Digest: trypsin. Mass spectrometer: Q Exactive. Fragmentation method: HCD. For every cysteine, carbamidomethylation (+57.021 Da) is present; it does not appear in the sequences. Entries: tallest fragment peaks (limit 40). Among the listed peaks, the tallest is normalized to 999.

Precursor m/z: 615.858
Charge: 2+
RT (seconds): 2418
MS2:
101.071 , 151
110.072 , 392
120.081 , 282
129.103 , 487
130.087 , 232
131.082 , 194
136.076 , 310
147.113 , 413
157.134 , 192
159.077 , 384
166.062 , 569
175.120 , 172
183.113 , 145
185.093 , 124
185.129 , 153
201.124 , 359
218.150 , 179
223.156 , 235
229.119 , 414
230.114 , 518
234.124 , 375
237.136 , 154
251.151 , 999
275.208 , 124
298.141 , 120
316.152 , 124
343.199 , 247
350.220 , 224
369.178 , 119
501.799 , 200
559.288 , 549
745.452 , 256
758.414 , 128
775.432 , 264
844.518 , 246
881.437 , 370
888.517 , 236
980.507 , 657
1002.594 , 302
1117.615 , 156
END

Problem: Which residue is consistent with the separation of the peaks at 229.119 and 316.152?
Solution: A difference of 87.033 is observed; it matches serine (S), residue mass 87.032.

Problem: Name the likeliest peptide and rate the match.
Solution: LDSAVEEVIKK
Probability: 99%

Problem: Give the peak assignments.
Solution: y1 at 147.113, y2 at 275.208, y6 at 745.452, y7 at 844.518, y9 at 1002.594, y9++ at 501.799, y10 at 1117.615, b2 at 229.119, b3 at 316.152, y1-H2O at 129.103, y1-NH3 at 130.087, b3-H2O at 298.141, b4-H2O at 369.178, a2 at 201.124

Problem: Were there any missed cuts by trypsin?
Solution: n = 1; after K10.

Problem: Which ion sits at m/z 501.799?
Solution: Identity of m/z 501.799: y9++ - the last 9 residues (SAVEEVIKK), charge 2+.

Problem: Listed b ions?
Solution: b2 and b3.